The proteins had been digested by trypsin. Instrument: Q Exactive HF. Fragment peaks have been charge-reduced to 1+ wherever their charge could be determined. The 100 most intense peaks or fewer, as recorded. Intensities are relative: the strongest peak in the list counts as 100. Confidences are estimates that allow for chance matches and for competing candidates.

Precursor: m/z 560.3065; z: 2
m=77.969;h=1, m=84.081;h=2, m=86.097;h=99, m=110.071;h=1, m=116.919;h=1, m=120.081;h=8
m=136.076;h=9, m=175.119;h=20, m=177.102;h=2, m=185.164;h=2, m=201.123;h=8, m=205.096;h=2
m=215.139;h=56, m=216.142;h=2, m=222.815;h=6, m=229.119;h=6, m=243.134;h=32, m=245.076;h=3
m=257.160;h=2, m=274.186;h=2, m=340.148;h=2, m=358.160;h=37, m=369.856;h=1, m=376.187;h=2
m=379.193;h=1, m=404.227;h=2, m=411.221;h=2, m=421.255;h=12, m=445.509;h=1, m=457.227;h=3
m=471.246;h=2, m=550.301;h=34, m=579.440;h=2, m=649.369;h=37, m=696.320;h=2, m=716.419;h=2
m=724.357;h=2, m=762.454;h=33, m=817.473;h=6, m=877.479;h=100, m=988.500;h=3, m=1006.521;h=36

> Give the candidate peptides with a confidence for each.
IEDLVEFVR (0.99)

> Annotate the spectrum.
175.119 y1, 274.186 y2, 421.255 y3, 550.301 y4, 649.369 y5, 762.454 y6, 877.479 y7, 1006.521 y8, 243.134 b2, 358.160 b3, 471.246 b4, 257.160 y2-NH3, 404.227 y3-NH3, 988.500 y8-H2O, 340.148 b3-H2O, 215.139 a2, 201.123 internal-DL-CO, 229.119 internal-DL, 245.076 internal-ED, 376.187 internal-VEF, 457.227 internal-EDLV, 86.097 L/I immonium, 120.081 F immonium, 216.142 a2 isotope

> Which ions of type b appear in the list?
b2, b3 and b4.

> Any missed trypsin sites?
Zero missed sites.

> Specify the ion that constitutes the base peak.
At m/z 877.479 the ion is y7, which denotes the last 7 residues (DLVEFVR), charge 1+.